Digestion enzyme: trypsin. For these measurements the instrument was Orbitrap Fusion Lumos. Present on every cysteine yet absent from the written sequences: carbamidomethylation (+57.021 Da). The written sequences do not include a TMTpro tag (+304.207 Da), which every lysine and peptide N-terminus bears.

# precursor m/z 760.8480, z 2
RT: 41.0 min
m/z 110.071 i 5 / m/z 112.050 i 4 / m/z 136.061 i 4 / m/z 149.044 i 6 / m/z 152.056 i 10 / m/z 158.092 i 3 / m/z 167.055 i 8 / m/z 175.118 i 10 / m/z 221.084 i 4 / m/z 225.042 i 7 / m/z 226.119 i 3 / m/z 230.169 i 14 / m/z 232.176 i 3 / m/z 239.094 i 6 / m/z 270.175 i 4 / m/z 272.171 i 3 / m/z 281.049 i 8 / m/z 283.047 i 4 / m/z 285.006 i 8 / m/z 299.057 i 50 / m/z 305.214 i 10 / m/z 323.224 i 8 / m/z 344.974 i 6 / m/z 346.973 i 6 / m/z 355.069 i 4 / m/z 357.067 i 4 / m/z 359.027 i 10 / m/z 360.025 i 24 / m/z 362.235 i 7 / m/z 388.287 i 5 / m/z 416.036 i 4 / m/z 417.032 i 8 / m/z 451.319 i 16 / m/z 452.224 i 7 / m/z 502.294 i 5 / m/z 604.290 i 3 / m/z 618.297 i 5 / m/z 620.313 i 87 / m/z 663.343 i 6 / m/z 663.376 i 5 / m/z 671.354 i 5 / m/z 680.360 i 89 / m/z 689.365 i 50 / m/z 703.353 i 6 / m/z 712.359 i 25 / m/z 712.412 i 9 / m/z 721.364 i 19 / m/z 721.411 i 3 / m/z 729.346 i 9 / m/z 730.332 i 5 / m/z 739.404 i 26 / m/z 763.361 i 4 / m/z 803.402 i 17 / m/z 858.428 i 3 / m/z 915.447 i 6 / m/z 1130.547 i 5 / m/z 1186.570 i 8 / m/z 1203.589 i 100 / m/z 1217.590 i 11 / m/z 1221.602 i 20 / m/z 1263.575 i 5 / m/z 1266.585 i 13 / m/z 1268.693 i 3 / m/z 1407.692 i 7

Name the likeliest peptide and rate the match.
GM[+15.9949]GPGT[+79.9663]PAGYGR
Estimated confidence: 0.99
Alternative assignments: none found

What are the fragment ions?
158.09  y1-NH3
175.12  y1
305.21  cleaved tag
362.24  b1
452.22  y4
502.29  b3-CH4SO
620.31  y6
663.34  b4
703.35  y7-H3PO4
803.40  b6-H3PO4

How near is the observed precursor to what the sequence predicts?
Compared with the calculated m/z (760.8480), the error amounts to 0.0 ppm.

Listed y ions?
y1, y4 and y6.